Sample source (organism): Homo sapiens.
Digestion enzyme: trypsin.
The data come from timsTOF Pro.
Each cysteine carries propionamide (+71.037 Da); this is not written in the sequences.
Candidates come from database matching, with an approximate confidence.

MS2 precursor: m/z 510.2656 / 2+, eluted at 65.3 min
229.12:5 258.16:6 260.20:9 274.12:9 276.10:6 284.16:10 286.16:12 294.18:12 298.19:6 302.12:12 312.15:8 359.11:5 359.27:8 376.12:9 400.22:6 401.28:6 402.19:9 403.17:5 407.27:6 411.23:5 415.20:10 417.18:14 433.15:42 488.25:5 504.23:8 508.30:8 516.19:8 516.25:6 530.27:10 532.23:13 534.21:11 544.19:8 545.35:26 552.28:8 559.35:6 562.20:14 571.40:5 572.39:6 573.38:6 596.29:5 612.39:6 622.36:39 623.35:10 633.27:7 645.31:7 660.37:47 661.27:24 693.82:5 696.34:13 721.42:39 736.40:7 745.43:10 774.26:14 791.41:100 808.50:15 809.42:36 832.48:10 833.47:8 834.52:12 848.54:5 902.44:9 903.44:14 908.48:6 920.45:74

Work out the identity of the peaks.
260.20 is y2 +LK; 359.27 is y3 +V; 545.35 is y4 +W; 660.37 is y5 +D; 791.41 is y6 +M; 920.45 is y7 +E; 229.12 is b2 +VE; 661.27 is b5 +MDW; 902.44 is y7-H2O; 903.44 is y7-NH3; 633.27 is a5; 376.12 is internal-EMD; 433.15 is internal-MDW; 532.23 is internal-MDWV; 562.20 is internal-EMDW

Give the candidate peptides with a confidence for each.
* VEMDWVLK (99%)

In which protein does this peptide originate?
Heterogeneous nuclear ribonucleoprotein H (HNRNPH1, P31943), residues 91 to 98; number of other genes with the same peptide: 1.

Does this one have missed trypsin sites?
No.

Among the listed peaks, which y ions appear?
y2, y3, y4, y5, y6 and y7.

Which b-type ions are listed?
b2 and b5.